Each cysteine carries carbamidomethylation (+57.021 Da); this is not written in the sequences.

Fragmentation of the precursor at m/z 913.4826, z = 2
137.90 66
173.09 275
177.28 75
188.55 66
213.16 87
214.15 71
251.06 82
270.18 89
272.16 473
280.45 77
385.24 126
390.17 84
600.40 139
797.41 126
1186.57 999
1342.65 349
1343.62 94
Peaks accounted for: 797.41 [y7], 1186.57 [y10], 1342.65 [y12], 173.09 [b2], 272.16 [b3], 385.24 [b4], 213.16 [int. VL], 270.18 [int. LVG], 390.17 [int. PYE]
Best candidate: TAVLVGVPYEASTEYVK [0.90]
Modifications: none
Molecular formula: C84H132N18O27
Calculated mass: 1824.9509 Da
Matched intensity: 80%
Cleavages seen: 6 of 16
Measured neutral mass: 1824.951 Da
Cleavage: one end was not made by the enzyme

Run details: The study covers Spodoptera frugiperda and Trichoplusia ni. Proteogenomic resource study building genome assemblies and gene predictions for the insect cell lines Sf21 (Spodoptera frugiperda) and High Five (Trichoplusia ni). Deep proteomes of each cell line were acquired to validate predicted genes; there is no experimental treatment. Recorded for this sample: strain: High Five; material: cells; extract: tryptic peptides, high pH reversed-phase prefractionated; method: MaxQuant Andromeda peak list, HCD FTMS. Protein cleavage by trypsin. Peaks come from MaxQuant's processed lists, in which most multiply charged fragments are given as 1+.